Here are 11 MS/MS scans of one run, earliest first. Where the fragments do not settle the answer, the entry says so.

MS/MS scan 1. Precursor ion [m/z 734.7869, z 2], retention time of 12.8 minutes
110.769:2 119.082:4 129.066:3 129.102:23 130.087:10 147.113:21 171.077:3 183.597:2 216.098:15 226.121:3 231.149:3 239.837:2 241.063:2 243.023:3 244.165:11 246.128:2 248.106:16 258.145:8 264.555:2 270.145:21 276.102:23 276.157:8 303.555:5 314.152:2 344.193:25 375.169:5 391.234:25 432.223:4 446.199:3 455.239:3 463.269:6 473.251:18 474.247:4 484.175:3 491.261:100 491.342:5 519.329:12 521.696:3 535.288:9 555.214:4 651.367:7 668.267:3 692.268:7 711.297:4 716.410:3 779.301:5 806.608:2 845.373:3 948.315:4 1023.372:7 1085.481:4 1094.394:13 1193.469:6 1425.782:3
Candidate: TC[Propionamide]VADESHAGC[Trioxidation]EK
Probability correct: 0.90
Precursor error: -0.9 ppm
Observed mass: 1467.559 Da
Fragment assignments:
m/z 147.113: y1
m/z 276.157: y2
m/z 484.175: y4
m/z 555.214: y5
m/z 692.268: y6
m/z 779.301: y7
m/z 1023.372: y9
m/z 1094.394: y10
m/z 1193.469: y11
m/z 276.102: b2
m/z 375.169: b3
m/z 446.199: b4
m/z 129.102: y1-18
m/z 130.087: y1-17
m/z 258.145: y2-18
m/z 248.106: a2

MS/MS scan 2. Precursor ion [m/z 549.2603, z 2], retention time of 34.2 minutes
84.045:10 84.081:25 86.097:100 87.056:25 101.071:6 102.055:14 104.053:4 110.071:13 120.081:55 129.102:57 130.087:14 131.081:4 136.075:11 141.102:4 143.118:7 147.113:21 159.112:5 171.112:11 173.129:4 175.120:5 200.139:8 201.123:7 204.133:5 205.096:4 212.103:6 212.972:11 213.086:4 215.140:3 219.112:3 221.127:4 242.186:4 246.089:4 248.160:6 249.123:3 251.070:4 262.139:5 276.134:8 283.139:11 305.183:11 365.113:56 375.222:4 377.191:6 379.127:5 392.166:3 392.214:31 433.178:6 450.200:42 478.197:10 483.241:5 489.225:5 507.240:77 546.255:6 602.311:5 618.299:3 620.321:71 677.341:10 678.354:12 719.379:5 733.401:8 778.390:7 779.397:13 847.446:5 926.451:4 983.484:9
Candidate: VC[Trioxidation]NLIDSGTK
Probability correct: 0.90
Precursor error: -0.9 ppm
Observed mass: 1096.506 Da
Fragment assignments:
m/z 147.113: y1
m/z 248.160: y2
m/z 305.183: y3
m/z 392.214: y4
m/z 507.240: y5
m/z 620.321: y6
m/z 733.401: y7
m/z 847.446: y8
m/z 251.070: b2
m/z 365.113: b3
m/z 478.197: b4
m/z 129.102: y1-18
m/z 130.087: y1-17
m/z 489.225: y5-18
m/z 602.311: y6-18
m/z 450.200: a4
m/z 379.127: int(C[Trioxidation]NL)
m/z 84.081: imm(K-17)
m/z 86.097: imm(L/I)
m/z 87.056: imm(N)

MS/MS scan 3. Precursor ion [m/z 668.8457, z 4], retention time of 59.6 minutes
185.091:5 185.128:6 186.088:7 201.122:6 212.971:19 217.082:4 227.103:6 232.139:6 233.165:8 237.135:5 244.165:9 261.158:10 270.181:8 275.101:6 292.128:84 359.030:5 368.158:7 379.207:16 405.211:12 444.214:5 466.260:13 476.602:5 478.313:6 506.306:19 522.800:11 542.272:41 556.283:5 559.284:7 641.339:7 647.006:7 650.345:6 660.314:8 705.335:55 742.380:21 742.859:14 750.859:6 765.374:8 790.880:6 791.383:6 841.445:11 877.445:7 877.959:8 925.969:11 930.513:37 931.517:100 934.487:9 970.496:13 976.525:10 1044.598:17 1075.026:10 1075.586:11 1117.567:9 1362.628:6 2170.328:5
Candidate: LGVVHPSLADGAHKLEENVYYFGR with an M+1 precursor
Probability correct: 0.90
Observed mass: 2671.354 Da (M+1 peak)
Fragment assignments:
m/z 232.139: y2
m/z 379.207: y3
m/z 542.272: y4
m/z 705.335: y5
m/z 270.181: b3
m/z 506.306: b5
m/z 934.487: b18(2+)
m/z 1075.026: y19-17(2+)
m/z 925.969: b18-17(2+)
m/z 478.313: a5
m/z 368.158: int(YFG)

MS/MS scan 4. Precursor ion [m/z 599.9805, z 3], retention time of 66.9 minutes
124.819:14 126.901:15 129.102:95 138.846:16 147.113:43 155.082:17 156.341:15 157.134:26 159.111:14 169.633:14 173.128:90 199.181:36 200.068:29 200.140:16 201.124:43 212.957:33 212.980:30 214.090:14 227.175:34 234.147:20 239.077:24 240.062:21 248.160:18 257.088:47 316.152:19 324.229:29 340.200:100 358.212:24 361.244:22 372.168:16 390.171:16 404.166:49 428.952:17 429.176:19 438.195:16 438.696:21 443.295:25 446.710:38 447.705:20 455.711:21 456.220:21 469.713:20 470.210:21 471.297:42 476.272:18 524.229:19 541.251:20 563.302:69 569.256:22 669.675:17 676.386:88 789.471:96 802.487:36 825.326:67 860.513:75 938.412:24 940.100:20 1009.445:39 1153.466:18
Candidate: [Formyl]-NGGLGHM[Oxidation]NIALLSDLTK
Probability correct: 0.75
Next best: none of these (0.25)
Observed mass: 1796.920 Da
Fragment assignments:
m/z 147.113: y1
m/z 248.160: y2
m/z 361.244: y3
m/z 476.272: y4
m/z 563.302: y5
m/z 676.386: y6
m/z 789.471: y7
m/z 860.513: y8
m/z 200.068: b2
m/z 257.088: b3
m/z 825.326: b8
m/z 938.412: b9
m/z 469.713: b9(2+)
m/z 1009.445: b10
m/z 129.102: y1-18
m/z 239.077: b3-18
m/z 240.062: b3-17
m/z 404.166: b8-18(2+)
m/z 316.152: int(LSD)
m/z 470.210: b9(2+) isotope

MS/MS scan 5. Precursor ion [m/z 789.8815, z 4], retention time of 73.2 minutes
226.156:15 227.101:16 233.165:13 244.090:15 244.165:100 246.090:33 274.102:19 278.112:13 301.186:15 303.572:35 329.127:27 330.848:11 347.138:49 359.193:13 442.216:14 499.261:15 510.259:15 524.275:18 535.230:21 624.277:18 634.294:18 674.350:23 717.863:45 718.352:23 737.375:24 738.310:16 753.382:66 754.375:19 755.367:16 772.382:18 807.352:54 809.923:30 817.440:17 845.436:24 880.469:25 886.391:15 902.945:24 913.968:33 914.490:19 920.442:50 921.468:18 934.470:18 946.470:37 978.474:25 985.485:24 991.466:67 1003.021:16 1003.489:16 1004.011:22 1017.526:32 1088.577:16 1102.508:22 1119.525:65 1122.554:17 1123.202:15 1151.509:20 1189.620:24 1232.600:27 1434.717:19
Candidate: GAWGYVQGGM[Oxidation]GALSDAIASSATAHGVSIFTEK with an M+1 precursor
Probability correct: 0.85
Next best: none of these (0.15)
Observed mass: 3155.497 Da (M+1 peak)
Fragment assignments:
m/z 524.275: y4
m/z 880.469: y8
m/z 1017.526: y9
m/z 1088.577: y10
m/z 1189.620: y11
m/z 674.350: y13(2+)
m/z 1434.717: y14
m/z 717.863: y14(2+)
m/z 753.382: y15(2+)
m/z 809.923: y16(2+)
m/z 845.436: y17(2+)
m/z 902.945: y18(2+)
m/z 946.470: y19(2+)
m/z 1003.021: y20(2+)
m/z 535.230: b5
m/z 634.294: b6
m/z 1151.509: b12
m/z 359.193: y3-18
m/z 274.102: int(SDA)

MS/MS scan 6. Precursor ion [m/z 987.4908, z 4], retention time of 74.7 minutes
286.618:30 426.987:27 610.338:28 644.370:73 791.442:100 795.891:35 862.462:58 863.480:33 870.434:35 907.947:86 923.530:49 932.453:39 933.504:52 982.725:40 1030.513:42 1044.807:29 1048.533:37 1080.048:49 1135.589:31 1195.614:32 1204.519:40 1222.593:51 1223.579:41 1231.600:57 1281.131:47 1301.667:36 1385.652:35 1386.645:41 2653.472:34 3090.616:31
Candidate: TQHWPIRLDGQQEPQPFVTSDVYSSDAAFGGILER with an M+2 precursor
Probability correct: 0.75
Next best: TQHWPIRLDGQ[Deamidated]QEPQPFVTSDVYSSDAAFGGILER with an M+1 precursor (0.05); none of these (0.20)
The 1 Da shift has two readings: isotope or deamidation.
Observed mass: 3945.934 Da (M+2 peak)
Fragment assignments under the best match:
m/z 644.370: y6
m/z 791.442: y7
m/z 862.462: y8
m/z 933.504: y9
m/z 1048.533: y10
m/z 1135.589: y11
m/z 1222.593: y12
m/z 1385.652: y13
m/z 907.947: b15(2+)
m/z 1030.513: y10-18
m/z 982.725: parent-17(4+)
m/z 1386.645: y13 isotope

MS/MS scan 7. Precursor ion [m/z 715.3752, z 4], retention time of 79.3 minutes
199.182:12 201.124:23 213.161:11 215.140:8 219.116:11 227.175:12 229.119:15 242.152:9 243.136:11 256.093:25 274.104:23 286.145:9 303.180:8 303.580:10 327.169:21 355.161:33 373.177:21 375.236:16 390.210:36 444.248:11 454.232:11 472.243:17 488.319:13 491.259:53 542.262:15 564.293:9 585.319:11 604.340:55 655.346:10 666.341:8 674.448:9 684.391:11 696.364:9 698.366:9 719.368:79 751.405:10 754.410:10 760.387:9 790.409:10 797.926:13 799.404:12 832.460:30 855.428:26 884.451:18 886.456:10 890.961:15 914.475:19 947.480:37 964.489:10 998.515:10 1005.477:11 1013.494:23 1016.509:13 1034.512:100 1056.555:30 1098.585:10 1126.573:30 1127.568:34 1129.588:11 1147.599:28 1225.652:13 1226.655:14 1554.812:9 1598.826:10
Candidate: ADSVVLEWRPGSTAQILSDLDLTSQR with an M+1 precursor
Probability correct: 0.99
Observed mass: 2857.472 Da (M+1 peak)
Fragment assignments:
m/z 303.180: y2
m/z 390.210: y3
m/z 491.259: y4
m/z 604.340: y5
m/z 719.368: y6
m/z 832.460: y7
m/z 947.480: y8
m/z 1034.512: y9
m/z 1147.599: y10
m/z 274.104: b3
m/z 373.177: b4
m/z 472.243: b5
m/z 585.319: b6
m/z 1056.555: b9
m/z 799.404: b15(2+)
m/z 1127.568: b21(2+)
m/z 1016.509: y9-18
m/z 1129.588: y10-18
m/z 256.093: b3-18
m/z 355.161: b4-18
m/z 454.232: b5-18
m/z 696.364: b7-18
m/z 790.409: b15-18(2+)
m/z 1225.652: b23-18(2+)
m/z 444.248: a5
m/z 199.182: int(IL-28)
m/z 201.124: int(LS)
m/z 213.161: int(VL)
m/z 215.140: int(LT)
m/z 227.175: int(IL)
m/z 229.119: int(DL)
m/z 242.152: int(QI)
m/z 243.136: int(LE)
m/z 542.262: int(PGSTAQ)

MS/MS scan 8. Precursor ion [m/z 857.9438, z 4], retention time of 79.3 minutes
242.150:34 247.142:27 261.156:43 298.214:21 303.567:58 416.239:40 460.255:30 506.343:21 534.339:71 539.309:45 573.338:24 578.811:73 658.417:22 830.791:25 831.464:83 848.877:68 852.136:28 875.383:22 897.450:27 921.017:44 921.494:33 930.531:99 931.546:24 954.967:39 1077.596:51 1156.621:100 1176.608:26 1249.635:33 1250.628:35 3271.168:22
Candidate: LHLGIPEAVFVEDVDSFM[Oxidation]KQPGNETADIVLK with an M+1 precursor
Probability correct: 0.90
Observed mass: 3427.746 Da (M+1 peak)
Fragment assignments:
m/z 658.417: y6
m/z 1156.621: y11
m/z 578.811: y11(2+)
m/z 897.450: y16(2+)
m/z 954.967: y17(2+)
m/z 534.339: b5
m/z 831.464: b8
m/z 416.239: b8(2+)
m/z 930.531: b9
m/z 1077.596: b10
m/z 539.309: b10(2+)
m/z 506.343: a5
m/z 247.142: int(VF)

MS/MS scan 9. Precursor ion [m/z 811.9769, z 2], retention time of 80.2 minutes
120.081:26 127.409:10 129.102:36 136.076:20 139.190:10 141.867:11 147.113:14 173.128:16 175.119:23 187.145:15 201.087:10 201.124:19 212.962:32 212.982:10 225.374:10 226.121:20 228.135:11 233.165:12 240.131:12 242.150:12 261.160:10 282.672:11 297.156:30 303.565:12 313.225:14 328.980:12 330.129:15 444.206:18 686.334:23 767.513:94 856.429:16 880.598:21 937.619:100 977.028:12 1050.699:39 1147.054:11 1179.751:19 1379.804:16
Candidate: [Formyl]-SKAEELGLPILGVLR
Probability correct: 0.85
Next best: S[Formyl]KAEELGLPILGVLR (0.05)
The peaks do not settle the modification site.
Precursor error: -0.7 ppm
Observed mass: 1621.939 Da
Fragment assignments under the best match:
m/z 175.119: y1
m/z 767.513: y7
m/z 880.598: y8
m/z 937.619: y9
m/z 1050.699: y10
m/z 1179.751: y11
m/z 1379.804: y13
m/z 444.206: b4
m/z 686.334: b6
m/z 856.429: b8
m/z 226.121: b2-18
m/z 297.156: b3-18
m/z 201.087: int(AE)
m/z 330.129: int(AEE)

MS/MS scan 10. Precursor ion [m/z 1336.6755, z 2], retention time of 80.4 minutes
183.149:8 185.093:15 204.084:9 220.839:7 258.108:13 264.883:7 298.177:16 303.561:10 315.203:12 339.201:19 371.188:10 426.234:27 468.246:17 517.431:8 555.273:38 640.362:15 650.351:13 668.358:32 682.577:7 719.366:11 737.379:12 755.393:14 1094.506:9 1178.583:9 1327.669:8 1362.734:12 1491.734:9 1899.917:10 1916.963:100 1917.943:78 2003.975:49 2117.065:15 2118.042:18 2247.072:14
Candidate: SPLQELSPAQEEALRLDFASNGWL with an M+1 precursor
Probability correct: 0.90
Observed mass: 2671.336 Da (M+1 peak)
Fragment assignments:
m/z 1178.583: y10
m/z 1362.734: y12
m/z 1491.734: y13
m/z 1916.963: y17
m/z 2003.975: y18
m/z 2117.065: y19
m/z 185.093: b2
m/z 298.177: b3
m/z 426.234: b4
m/z 555.273: b5
m/z 668.358: b6
m/z 755.393: b7
m/z 1899.917: y17-17
m/z 650.351: b6-18
m/z 737.379: b7-18
m/z 640.362: a6
m/z 1327.669: parent-17(2+)
m/z 258.108: int(QE)
m/z 339.201: int(PLQ)
m/z 468.246: int(PLQE)

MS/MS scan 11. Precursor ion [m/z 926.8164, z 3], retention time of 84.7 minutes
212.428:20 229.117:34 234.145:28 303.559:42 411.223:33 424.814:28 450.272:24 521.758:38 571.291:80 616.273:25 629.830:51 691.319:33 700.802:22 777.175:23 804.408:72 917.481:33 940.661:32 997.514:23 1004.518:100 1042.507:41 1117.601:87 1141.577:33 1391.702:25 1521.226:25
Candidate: QTVVSDTELSVVESSVISLLQEAESK with an M+1 precursor
Probability correct: 0.60
Next best: none of these (0.40)
Observed mass: 2777.427 Da (M+1 peak)
Fragment assignments:
m/z 234.145: y2
m/z 691.319: y6
m/z 804.408: y7
m/z 917.481: y8
m/z 1004.518: y9
m/z 1117.601: y10
m/z 411.223: b4-17
m/z 1042.507: b10-18
m/z 1141.577: b11-18
m/z 229.117: int(VE)

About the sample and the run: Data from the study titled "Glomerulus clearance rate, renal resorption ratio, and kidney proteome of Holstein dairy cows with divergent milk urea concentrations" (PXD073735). The sample is from Bos taurus. Conditions of this sample: strain: German Holstein; material: kidney cortex and medulla; medium: total mixed ration, 15% crude protein. The proteins had been digested by trypsin. Instrument: Q Exactive HF.